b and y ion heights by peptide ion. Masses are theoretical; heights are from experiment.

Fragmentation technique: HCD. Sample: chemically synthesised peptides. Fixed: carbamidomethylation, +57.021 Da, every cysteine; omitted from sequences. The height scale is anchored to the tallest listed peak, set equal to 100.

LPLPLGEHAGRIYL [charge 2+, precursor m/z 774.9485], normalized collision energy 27
211.144 28 b_2
295.165 2 y_2
324.228 15 b_3
421.281 3 b_4
508.270 3 y_9^2
534.365 3 b_5
564.812 3 y_10^2
571.327 6 b_11^2
613.338 100 y_11^2
621.372 6 y_5
627.870 10 b_12^2
669.880 21 y_12^2
692.409 6 y_6
709.401 16 b_13^2
718.406 38 y_13^2
720.429 3 b_7
829.468 10 y_7
857.488 2 b_8
928.525 2 b_9
958.510 3 y_8
1015.532 10 y_9
1128.616 5 y_10
1225.669 43 y_11
1338.753 10 y_12

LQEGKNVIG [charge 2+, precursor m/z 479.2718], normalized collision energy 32
189.123 39 y_2
242.150 94 b_2
335.680 5 b_6^2
385.214 13 b_7^2
530.330 5 y_5
556.309 17 b_5
587.351 22 y_6
670.352 43 b_6
716.394 41 y_7
769.420 100 b_7
844.452 6 y_8

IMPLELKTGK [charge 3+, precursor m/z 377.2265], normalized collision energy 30
147.113 8 y_1
204.134 13 y_2
245.132 13 b_2
273.684 2 y_5^2
305.182 36 y_3
338.205 1 y_6^2
342.185 4 b_3
394.747 12 y_7^2
433.277 24 y_4
443.274 100 y_8^2
508.794 5 y_9^2
546.361 38 y_5
675.404 86 y_6
788.488 68 y_7
885.540 10 y_8

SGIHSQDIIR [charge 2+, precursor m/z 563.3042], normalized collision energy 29
145.061 1 b_2
175.119 14 y_1
258.145 5 b_3
288.203 3 y_2
395.204 17 b_4
401.287 16 y_3
434.735 100 y_7^2
482.236 5 b_5
491.277 10 y_8^2
516.314 6 y_4
519.788 8 y_9^2
610.294 1 b_6
644.373 16 y_5
725.321 9 b_7
731.405 78 y_6
838.405 5 b_8
868.464 32 y_7
951.489 4 b_9

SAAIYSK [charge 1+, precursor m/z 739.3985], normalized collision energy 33
147.113 12 y_1
159.076 16 b_2
230.114 100 b_3
234.145 35 y_2
343.198 43 b_4
397.208 71 y_3
506.261 7 b_5
510.292 16 y_4
581.329 9 y_5
593.293 2 b_6
652.366 1 y_6

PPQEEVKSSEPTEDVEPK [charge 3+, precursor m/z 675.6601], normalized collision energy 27
147.113 5 y_1
195.113 7 b_2
244.166 100 y_2
323.171 3 b_3
373.208 5 y_3
448.230 9 b_8^2
452.214 5 b_4
457.727 59 y_8^2
472.277 21 y_4
491.746 6 b_9^2
556.267 30 b_10^2
581.257 14 b_5
587.304 6 y_5
604.793 6 b_11^2
655.317 4 b_12^2
673.328 4 y_12^2
680.325 38 b_6
716.346 6 y_6
719.838 5 b_13^2
722.862 4 y_13^2
777.352 29 b_14^2
787.383 1 y_14^2
808.420 12 b_7
817.394 7 y_7
826.886 7 b_15^2
851.905 4 y_15^2
891.407 28 b_16^2
895.452 2 b_8
914.447 51 y_8
915.934 3 y_16^2
964.460 11 y_17^2
982.484 2 b_9
1043.489 3 y_9
1111.527 11 b_10
1130.521 4 y_10
1217.553 5 y_11

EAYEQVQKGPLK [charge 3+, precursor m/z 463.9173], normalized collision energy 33
147.113 100 y_1
260.197 16 y_2
357.250 15 y_3
385.250 8 y_7^2
414.271 61 y_4
449.279 9 y_8^2
513.801 27 y_9^2
542.366 41 y_5
595.332 18 y_10^2
670.425 30 y_6
769.493 37 y_7
897.552 17 y_8

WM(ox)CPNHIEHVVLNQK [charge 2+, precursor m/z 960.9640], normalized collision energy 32
147.113 10 y_1
275.171 43 y_2
334.122 56 b_2
389.214 100 y_3
494.153 21 b_3
502.298 98 y_4
601.367 62 y_5
608.844 6 y_10^2
611.250 35 b_9^2
660.784 43 b_10^2
665.865 7 y_11^2
700.435 21 y_6
710.318 32 b_11^2
714.391 33 y_12^2
766.860 19 b_12^2
794.407 50 y_13^2
823.882 21 b_13^2
837.494 27 y_7
842.307 16 b_6
867.924 10 y_14^2
887.911 14 b_14^2
955.391 16 b_7
966.537 31 y_8
1079.621 21 y_9
1084.434 18 b_8
1216.680 18 y_10
1221.493 21 b_9
1320.561 31 b_10
1330.723 7 y_11
1419.630 25 b_11
1427.775 41 y_12
1532.714 12 b_12
1587.806 14 y_13
1646.757 5 b_13

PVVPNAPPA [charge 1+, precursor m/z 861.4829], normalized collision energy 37
187.108 29 y_2
197.128 31 b_2
284.160 100 y_3
296.197 10 b_3
355.198 6 y_4
393.250 3 b_4
507.293 2 b_5
566.293 5 y_6
578.330 3 b_6

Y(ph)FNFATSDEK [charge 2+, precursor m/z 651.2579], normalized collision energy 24
147.113 7 y_1
276.155 12 y_2
391.105 39 b_2
391.182 6 y_3
456.209 4 y_8^2
478.214 31 y_4
505.148 21 b_3
529.743 3 y_9^2
579.262 60 y_5
650.299 100 y_6
652.217 47 b_4
723.254 15 b_5
797.368 66 y_7
824.302 5 b_6
911.411 89 y_8
1058.479 6 y_9
1155.403 2 b_9